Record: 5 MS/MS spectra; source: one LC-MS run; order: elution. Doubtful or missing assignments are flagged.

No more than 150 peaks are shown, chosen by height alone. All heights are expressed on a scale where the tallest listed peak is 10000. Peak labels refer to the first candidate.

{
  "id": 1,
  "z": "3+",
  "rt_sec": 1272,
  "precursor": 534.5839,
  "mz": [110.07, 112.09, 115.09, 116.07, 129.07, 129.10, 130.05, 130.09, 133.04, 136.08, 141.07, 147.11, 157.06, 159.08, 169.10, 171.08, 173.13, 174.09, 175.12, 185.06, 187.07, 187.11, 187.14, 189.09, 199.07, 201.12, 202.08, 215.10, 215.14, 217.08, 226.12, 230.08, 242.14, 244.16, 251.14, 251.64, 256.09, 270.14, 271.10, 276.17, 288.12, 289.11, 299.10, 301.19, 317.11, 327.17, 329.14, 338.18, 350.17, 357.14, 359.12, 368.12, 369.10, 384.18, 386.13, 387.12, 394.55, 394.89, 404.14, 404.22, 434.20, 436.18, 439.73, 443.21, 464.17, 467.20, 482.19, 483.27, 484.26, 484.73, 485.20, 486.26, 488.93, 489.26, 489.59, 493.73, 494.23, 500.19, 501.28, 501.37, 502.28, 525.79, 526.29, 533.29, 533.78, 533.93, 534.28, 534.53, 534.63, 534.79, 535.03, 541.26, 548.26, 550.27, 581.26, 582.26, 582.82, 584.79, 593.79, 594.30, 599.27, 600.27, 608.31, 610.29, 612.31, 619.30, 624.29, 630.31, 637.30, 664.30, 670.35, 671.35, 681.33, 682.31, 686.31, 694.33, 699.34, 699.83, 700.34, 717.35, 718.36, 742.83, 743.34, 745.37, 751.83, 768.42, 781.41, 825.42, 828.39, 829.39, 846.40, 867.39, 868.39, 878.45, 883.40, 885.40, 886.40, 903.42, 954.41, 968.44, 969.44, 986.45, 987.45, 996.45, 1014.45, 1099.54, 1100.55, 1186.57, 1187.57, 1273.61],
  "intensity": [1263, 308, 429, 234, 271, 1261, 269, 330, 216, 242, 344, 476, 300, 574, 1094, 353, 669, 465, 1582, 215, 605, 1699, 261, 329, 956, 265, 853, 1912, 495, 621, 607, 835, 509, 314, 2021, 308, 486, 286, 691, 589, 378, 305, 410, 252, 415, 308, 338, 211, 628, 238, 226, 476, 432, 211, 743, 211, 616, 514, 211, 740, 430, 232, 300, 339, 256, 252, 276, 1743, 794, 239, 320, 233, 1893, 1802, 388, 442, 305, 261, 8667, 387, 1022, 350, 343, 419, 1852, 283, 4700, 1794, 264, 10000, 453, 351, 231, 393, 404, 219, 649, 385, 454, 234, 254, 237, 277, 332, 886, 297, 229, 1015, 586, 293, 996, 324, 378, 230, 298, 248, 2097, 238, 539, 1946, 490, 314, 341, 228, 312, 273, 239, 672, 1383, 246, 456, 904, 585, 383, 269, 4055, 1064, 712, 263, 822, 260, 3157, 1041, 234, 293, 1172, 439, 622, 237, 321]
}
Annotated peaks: nothing assigned
Candidate peptides: none found
Neutral mass: 1600.730 Da

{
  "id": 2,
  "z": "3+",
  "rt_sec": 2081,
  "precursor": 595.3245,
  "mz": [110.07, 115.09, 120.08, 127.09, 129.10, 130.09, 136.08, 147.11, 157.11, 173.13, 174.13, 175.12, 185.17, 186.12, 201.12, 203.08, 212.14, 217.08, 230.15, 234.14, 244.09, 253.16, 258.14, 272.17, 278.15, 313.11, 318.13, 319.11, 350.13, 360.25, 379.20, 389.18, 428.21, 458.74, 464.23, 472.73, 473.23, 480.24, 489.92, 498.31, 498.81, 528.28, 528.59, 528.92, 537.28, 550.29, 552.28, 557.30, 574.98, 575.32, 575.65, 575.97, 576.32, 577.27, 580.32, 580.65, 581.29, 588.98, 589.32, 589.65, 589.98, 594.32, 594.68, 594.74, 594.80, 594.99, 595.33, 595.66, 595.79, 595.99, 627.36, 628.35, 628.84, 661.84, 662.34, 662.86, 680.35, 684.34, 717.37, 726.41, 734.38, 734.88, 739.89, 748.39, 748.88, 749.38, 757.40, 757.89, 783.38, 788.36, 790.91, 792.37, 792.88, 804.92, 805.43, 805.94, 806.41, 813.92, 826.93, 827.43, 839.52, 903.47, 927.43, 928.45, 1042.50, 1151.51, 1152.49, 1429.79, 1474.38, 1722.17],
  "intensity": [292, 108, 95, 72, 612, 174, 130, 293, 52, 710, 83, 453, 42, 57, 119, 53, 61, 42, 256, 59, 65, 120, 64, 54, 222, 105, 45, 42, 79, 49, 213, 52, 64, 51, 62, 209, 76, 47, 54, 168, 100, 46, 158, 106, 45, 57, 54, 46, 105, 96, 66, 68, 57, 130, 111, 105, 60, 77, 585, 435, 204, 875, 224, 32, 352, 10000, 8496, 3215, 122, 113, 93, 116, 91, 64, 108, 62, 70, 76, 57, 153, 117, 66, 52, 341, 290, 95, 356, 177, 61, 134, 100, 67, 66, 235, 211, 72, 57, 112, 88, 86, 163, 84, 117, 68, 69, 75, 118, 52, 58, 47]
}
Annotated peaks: 175.12 (y1) | 627.36 (y5) | 839.52 (y7) | 498.31 (y8(2+)) | 628.35 (y10(2+)) | 757.40 (y12(2+)) | 557.30 (y13(3+)) | 528.28 (b4) | 788.36 (b6) | 472.73 (b7(2+)) | 748.39 (b12(2+)) | 804.92 (b13(2+)) | 157.11 (y1-H2O) | 826.93 (y13-NH3(2+)) | 253.16 (b2-NH3) | 127.09 (b2-NH3(2+)) | 927.43 (b7-NH3) | 464.23 (b7-NH3(2+)) | 588.98 (prec-H2O(3+)) | 589.32 (prec-NH3(3+)) | 594.99 (prec(3+)) | 110.07 (immonium H) | 473.23 (b7(2+) isotope) | 498.81 (y8(2+) isotope) | 589.65 (prec-NH3(3+) isotope) | 589.98 (prec-NH3(3+) 2nd isotope) | 595.33 (prec(3+) isotope) | 595.66 (prec(3+) 2nd isotope) | 595.99 (prec(3+) 3rd isotope) | 748.88 (b12(2+) isotope) | 749.38 (b12(2+) 2nd isotope) | 757.89 (y12(2+) isotope) | 805.43 (b13(2+) isotope) | 805.94 (b13(2+) 2nd isotope) | 827.43 (y13-NH3(2+) isotope)
Candidate peptides:
* LREEMERIVTTHIR selected as M+1	0.99
Bond coverage: 8 of 13
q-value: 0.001
Neutral mass: 1782.952 Da (M+1 peak)

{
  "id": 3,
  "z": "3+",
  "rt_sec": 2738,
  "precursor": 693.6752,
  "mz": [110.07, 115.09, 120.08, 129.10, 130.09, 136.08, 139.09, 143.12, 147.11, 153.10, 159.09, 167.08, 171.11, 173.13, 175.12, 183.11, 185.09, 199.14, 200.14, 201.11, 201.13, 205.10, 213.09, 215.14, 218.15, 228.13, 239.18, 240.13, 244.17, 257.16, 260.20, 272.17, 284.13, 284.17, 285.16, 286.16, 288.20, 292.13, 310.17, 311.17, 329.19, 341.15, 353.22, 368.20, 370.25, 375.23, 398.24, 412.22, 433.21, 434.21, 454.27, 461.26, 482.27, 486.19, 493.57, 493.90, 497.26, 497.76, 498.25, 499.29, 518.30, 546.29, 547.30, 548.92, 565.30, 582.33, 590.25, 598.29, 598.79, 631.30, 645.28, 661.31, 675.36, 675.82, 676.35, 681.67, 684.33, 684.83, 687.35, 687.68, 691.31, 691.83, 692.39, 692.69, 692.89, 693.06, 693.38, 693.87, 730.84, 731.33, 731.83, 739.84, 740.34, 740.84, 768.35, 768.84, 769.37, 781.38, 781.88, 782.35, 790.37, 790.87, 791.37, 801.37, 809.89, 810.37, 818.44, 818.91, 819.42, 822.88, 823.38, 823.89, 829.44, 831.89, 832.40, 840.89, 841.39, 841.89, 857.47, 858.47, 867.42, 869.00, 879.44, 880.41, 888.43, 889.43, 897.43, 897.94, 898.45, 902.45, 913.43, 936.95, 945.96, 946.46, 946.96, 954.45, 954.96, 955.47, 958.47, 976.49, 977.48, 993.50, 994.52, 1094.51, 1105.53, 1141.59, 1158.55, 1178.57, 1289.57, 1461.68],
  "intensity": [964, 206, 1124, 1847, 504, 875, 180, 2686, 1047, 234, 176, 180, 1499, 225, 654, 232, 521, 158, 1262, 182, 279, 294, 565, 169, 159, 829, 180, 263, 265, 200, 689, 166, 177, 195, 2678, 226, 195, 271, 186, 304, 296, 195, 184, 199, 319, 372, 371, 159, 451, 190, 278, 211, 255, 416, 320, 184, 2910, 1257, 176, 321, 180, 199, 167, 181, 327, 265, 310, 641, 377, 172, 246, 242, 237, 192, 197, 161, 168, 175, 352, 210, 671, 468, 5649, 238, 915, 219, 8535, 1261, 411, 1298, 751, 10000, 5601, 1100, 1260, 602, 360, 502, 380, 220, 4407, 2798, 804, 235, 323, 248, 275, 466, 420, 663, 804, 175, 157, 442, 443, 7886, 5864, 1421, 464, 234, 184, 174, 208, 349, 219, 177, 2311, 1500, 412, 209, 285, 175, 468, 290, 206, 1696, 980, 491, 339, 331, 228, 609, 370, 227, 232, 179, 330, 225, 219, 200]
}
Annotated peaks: 175.12 (y1) | 288.20 (y2) | 993.50 (y8) | 497.26 (y8(2+)) | 598.29 (y10(2+)) | 691.31 (y12(2+)) | 739.84 (y13(2+)) | 790.37 (y14(2+)) | 840.89 (y15(2+)) | 897.43 (y16(2+)) | 954.45 (y17(2+)) | 171.11 (b2) | 285.16 (b3) | 398.24 (b4) | 730.84 (y13-H2O(2+)) | 731.33 (y13-NH3(2+)) | 831.89 (y15-H2O(2+)) | 888.43 (y16-H2O(2+)) | 153.10 (b2-H2O) | 143.12 (a2) | 370.25 (a4) | 200.14 (int LN-CO) | 205.10 (int GF) | 215.14 (int LT) | 228.13 (int LN) | 120.08 (immonium F) | 286.16 (b3 isotope) | 497.76 (y8(2+) isotope) | 598.79 (y10(2+) isotope) | 731.83 (y13-NH3(2+) isotope) | 740.34 (y13(2+) isotope) | 740.84 (y13(2+) 2nd isotope) | 790.87 (y14(2+) isotope) | 791.37 (y14(2+) 2nd isotope) | 832.40 (y15-H2O(2+) isotope) | 841.39 (y15(2+) isotope) | 841.89 (y15(2+) 2nd isotope) | 897.94 (y16(2+) isotope) | 954.96 (y17(2+) isotope) | 955.47 (y17(2+) 2nd isotope)
Candidate peptides:
* GLNLTTPGESDGFC[Carbamidomethyl]ANRLR selected as M+1	0.99
Bond coverage: 10 of 18
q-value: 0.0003
Source protein: Coronin-7 (Coro7, Q9D2V7)
Neutral mass: 2078.004 Da (M+1 peak)

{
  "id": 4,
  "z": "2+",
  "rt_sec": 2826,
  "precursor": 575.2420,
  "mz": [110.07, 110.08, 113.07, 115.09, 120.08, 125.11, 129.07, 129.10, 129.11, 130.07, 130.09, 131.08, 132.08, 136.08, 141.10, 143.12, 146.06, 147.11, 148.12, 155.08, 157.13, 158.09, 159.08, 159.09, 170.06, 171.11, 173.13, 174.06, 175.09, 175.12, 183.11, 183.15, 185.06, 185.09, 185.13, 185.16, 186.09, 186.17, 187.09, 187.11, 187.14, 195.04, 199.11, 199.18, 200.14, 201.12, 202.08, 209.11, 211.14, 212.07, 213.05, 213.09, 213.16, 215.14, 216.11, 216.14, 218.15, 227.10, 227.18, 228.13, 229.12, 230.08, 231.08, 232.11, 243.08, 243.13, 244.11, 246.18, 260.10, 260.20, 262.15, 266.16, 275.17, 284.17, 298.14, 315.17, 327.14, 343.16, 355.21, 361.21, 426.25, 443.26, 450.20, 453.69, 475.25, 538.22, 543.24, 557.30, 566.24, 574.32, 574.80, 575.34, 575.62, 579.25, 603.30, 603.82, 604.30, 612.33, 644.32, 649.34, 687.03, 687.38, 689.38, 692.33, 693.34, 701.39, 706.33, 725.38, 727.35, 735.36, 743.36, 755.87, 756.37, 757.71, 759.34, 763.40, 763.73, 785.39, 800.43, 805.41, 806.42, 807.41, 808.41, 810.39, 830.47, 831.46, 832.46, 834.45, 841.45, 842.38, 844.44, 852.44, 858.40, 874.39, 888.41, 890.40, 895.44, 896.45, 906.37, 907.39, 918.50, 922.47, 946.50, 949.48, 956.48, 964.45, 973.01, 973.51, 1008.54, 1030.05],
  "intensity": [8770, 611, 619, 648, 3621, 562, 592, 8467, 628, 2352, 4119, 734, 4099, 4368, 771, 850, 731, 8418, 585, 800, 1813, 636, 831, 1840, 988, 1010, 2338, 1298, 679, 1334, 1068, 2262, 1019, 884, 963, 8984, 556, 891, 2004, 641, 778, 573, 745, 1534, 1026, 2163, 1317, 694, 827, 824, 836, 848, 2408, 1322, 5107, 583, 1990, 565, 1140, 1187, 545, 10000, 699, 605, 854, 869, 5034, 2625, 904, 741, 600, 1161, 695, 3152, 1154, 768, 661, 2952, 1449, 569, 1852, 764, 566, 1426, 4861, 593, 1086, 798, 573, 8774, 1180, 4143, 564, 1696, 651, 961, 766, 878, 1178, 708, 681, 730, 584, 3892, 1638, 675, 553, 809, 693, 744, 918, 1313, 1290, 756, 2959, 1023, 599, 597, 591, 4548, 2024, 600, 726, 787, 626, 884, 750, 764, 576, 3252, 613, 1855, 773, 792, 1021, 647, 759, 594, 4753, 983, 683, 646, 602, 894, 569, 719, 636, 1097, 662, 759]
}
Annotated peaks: 147.11 (y1) | 284.17 (y2) | 355.21 (y3) | 426.25 (y4) | 644.32 (y5) | 759.34 (y6) | 906.37 (y7) | 453.69 (y7(2+)) | 244.11 (b2) | 129.10 (y1-H2O) | 130.09 (y1-NH3) | 266.16 (y2-H2O) | 842.38 (y7-CH4SO) | 538.22 (y8-NH3(2+)) | 216.11 (a2) | 543.24 (prec-CH4SO(2+)) | 110.07 (immonium H) | 159.09 (immonium W) | 148.12 (y1 isotope)
Candidate peptides:
* GWM[Oxidation]DW[Dioxidation]AAHK	0.85
* other	0.15
Bond coverage: 7 of 8
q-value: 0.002
Neutral mass: 1148.469 Da

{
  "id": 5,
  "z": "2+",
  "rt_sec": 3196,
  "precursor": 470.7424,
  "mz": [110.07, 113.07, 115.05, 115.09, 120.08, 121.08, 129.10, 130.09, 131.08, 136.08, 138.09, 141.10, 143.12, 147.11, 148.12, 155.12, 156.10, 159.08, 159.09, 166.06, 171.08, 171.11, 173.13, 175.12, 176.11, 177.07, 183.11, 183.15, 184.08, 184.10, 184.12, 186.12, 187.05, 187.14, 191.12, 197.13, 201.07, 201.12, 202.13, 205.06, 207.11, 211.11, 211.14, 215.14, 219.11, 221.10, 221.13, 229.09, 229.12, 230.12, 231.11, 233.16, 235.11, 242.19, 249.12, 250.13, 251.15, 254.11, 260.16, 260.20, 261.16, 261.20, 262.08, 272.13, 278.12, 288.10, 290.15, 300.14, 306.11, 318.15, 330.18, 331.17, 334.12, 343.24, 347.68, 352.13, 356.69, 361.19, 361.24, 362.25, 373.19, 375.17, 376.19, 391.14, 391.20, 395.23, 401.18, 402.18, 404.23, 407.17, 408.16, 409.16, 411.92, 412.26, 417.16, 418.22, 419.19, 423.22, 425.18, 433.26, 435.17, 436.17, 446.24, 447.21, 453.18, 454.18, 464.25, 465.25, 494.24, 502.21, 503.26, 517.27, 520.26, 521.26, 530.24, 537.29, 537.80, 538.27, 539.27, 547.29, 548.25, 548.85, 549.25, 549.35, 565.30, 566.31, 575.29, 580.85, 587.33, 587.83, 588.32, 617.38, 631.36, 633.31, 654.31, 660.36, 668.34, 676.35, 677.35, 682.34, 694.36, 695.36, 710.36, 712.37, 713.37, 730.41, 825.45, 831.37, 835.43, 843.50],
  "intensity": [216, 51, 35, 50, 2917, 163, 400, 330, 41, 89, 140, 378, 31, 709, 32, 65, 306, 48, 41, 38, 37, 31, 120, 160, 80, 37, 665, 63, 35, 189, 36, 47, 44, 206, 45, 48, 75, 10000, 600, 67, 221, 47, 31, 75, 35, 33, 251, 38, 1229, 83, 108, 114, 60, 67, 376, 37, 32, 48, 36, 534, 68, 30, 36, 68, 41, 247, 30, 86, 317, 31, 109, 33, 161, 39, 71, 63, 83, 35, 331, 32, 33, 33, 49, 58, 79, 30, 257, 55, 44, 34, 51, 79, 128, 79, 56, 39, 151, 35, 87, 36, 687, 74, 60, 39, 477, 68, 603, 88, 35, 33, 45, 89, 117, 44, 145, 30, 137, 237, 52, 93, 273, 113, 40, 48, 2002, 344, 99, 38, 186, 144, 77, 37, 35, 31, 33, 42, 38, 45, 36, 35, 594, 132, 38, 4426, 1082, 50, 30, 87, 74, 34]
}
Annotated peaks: 147.11 (y1) | 260.20 (y2) | 361.24 (y3) | 464.25 (y4) | 565.30 (y5) | 712.37 (y6) | 356.69 (y6(2+)) | 825.45 (y7) | 229.12 (b2) | 376.19 (b3) | 129.10 (y1-H2O) | 130.09 (y1-NH3) | 242.19 (y2-H2O) | 343.24 (y3-H2O) | 446.24 (y4-H2O) | 547.29 (y5-H2O) | 694.36 (y6-H2O) | 347.68 (y6-H2O(2+)) | 404.23 (y7-H2O(2+)) | 211.11 (b2-H2O) | 201.12 (a2) | 177.07 (int TC-CO) | 187.05 (int TC-H2O) | 187.14 (int TI-CO) | 197.13 (int TI-H2O) | 205.06 (int TC) | 215.14 (int TI) | 221.13 (int FT-CO) | 231.11 (int FT-H2O) | 233.16 (int LF-CO) | 249.12 (int FT) | 261.16 (int LF) | 288.10 (int TCT-H2O) | 300.14 (int CTI-H2O) | 306.11 (int TCT) | 318.15 (int CTI) | 334.12 (int FTC-H2O) | 352.13 (int FTC) | 419.19 (int TCTI) | 453.18 (int FTCT) | 120.08 (immonium F) | 121.08 (immonium F isotope) | 148.12 (y1 isotope) | 202.13 (a2 isotope) | 230.12 (b2 isotope) | 250.13 (int FT isotope) | 362.25 (y3 isotope) | 454.18 (int FTCT isotope) | 566.31 (y5 isotope) | 695.36 (y6-H2O isotope) | 713.37 (y6 isotope)
Candidate peptides:
* DLFTCTIK	0.99
Bond coverage: 7 of 7
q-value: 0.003
Neutral mass: 939.470 Da

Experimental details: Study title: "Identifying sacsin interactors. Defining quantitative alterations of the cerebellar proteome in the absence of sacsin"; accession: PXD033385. The study covers Homo sapiens and Mus musculus. Sample conditions: strain: C57BL/6; material: cerebellum; genotype: wild type; extract: whole tissue lysate (8 M urea); method: Orbitrap Exploris 480. enzyme=trypsin. Precursor fragmentation: HCD.